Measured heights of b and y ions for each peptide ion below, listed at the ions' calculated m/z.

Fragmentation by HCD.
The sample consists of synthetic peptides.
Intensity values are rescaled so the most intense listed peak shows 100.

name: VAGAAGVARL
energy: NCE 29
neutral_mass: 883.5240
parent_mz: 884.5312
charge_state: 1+
ms2:
  - [228.134, 14, "b3+"]
  - [299.171, 20, "b4+"]
  - [359.240, 16, "y3+"]
  - [370.208, 19, "b5+"]
  - [427.230, 84, "b6+"]
  - [515.330, 17, "y5+"]
  - [526.298, 68, "b7+"]
  - [586.367, 11, "y6+"]
  - [597.336, 26, "b8+"]
  - [714.426, 11, "y8+"]
  - [753.437, 100, "b9+"]

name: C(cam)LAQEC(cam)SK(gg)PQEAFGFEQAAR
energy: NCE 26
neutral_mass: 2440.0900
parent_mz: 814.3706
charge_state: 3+
ms2:
  - [175.119, 4, "y1+"]
  - [246.156, 4, "y2+"]
  - [274.122, 39, "b2+"]
  - [317.193, 7, "y3+"]
  - [345.159, 42, "b3+"]
  - [445.252, 8, "y4+"]
  - [463.230, 4, "y8++"]
  - [473.218, 14, "b4+"]
  - [574.294, 20, "y5+"]
  - [602.260, 17, "b5+"]
  - [675.826, 85, "y12++"]
  - [721.363, 17, "y6+"]
  - [723.311, 5, "b11++"]
  - [758.830, 6, "b12++"]
  - [762.291, 7, "b6+"]
  - [778.384, 100, "y7+"]
  - [796.894, 16, "y13++"]
  - [840.410, 4, "y14++"]
  - [849.323, 5, "b7+"]
  - [920.426, 16, "y15++"]
  - [925.453, 82, "y8+"]
  - [984.947, 15, "y16++"]
  - [996.490, 54, "y9+"]
  - [1048.976, 8, "y17++"]
  - [1084.495, 48, "y18++"]
  - [1091.461, 30, "b8+"]
  - [1125.532, 38, "y10+"]
  - [1253.591, 7, "y11+"]
  - [1350.644, 71, "y12+"]

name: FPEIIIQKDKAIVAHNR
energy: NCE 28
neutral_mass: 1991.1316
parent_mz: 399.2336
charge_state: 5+
ms2:
  - [175.119, 13, "y1+"]
  - [213.614, 28, "y3++"]
  - [245.128, 23, "b2+"]
  - [249.133, 26, "y4++"]
  - [260.821, 1, "y7+++"]
  - [289.162, 26, "y2+"]
  - [298.667, 33, "y5++"]
  - [303.519, 4, "y8+++"]
  - [341.861, 4, "y9+++"]
  - [355.209, 16, "y6++"]
  - [374.171, 59, "b3+"]
  - [384.560, 17, "y10+++"]
  - [390.727, 14, "y7++"]
  - [426.221, 61, "y3+"]
  - [427.246, 32, "y11+++"]
  - [454.775, 19, "y8++"]
  - [464.941, 99, "y12+++"]
  - [487.255, 58, "b4+"]
  - [497.258, 100, "y4+"]
  - [502.635, 30, "y13+++"]
  - [512.288, 22, "y9++"]
  - [540.330, 20, "y14+++"]
  - [576.336, 51, "y10++"]
  - [583.344, 13, "y15+++"]
  - [596.326, 61, "y5+"]
  - [600.339, 16, "b5+"]
  - [640.365, 22, "y11++"]
  - [696.907, 17, "y12++"]
  - [709.410, 13, "y6+"]
  - [753.449, 7, "y13++"]
  - [780.448, 12, "y7+"]
  - [908.542, 3, "y8+"]
  - [1023.569, 3, "y9+"]

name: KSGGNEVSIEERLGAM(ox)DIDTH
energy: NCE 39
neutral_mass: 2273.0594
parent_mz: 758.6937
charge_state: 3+
ms2:
  - [156.077, 100, "y1+"]
  - [216.134, 4, "b2+"]
  - [257.124, 38, "y2+"]
  - [273.156, 1, "b3+"]
  - [330.177, 2, "b4+"]
  - [372.151, 9, "y3+"]
  - [444.220, 2, "b5+"]
  - [485.235, 4, "y4+"]
  - [573.263, 5, "b6+"]
  - [600.262, 1, "y5+"]
  - [672.331, 3, "b7+"]
  - [759.363, 2, "b8+"]
  - [872.447, 1, "b9+"]
  - [895.423, 1, "b17++"]
  - [1001.490, 1, "b10+"]